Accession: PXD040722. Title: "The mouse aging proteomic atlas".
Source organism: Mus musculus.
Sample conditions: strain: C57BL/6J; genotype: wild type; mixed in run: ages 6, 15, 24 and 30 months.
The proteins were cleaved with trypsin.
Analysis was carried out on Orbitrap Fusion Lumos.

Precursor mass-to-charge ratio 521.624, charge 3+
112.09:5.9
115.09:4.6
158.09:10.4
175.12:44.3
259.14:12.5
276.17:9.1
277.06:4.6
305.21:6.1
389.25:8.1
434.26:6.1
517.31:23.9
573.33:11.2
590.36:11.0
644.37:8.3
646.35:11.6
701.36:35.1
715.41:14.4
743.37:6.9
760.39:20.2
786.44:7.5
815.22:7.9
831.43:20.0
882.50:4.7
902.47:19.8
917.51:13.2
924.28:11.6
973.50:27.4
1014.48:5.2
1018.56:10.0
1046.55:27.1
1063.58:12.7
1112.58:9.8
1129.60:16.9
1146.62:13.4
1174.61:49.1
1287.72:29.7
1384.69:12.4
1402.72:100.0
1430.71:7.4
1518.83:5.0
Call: [TMTpro]-ERAAANEQLTR, almost certain
Bonds covered: 10 of 10 | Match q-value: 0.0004 | From protein: MICOS complex subunit Mic19 (Chchd3, Q9CRB9) | Location: 94-104 | Protein's organism: Mus musculus | Residues the ladder does not order: none
What each peak is:
* 175.12 = y1
* 276.17 = y2
* 389.25 = y3
* 517.31 = y4
* 646.35 = y5
* 760.39 = y6
* 831.43 = y7
* 902.47 = y8
* 973.50 = y9
* 1129.60 = y10
* 434.26 = b1
* 590.36 = b2
* 917.51 = b6
* 1046.55 = b7
* 1174.61 = b8
* 158.09 = y1-NH3
* 259.14 = y2-NH3
* 743.37 = y6-NH3
* 1112.58 = y10-NH3
* 573.33 = b2-NH3
* 644.37 = b3-NH3
* 715.41 = b4-NH3
* 786.44 = b5-NH3
* 1018.56 = a7
* 1146.62 = a8
* 112.09 = imm(R-NH3)
* 305.21 = whole tag